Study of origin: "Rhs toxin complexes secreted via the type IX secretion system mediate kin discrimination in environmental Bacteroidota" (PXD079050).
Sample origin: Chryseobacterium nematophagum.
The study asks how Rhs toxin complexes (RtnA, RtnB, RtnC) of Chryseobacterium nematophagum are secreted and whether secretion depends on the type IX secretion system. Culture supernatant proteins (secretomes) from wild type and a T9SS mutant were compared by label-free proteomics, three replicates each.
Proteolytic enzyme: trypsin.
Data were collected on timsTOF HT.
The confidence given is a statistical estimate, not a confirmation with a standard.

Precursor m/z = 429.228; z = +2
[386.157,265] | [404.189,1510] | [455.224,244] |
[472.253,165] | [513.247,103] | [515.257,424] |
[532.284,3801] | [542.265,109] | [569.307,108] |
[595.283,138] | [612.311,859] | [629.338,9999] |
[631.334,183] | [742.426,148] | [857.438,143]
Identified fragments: y3 at 404.189, y4 at 532.284, y5 at 629.338, y6 at 742.426, y4-NH3 at 515.257, y5-NH3 at 612.311, int PKND at 455.224
Proposed peptide: DLPKNDR, confident, 99%
Mods: none
Theoretical neutral mass: 856.4403 Da
Measured neutral mass: 856.441 Da
Order taken from the database: N5-R7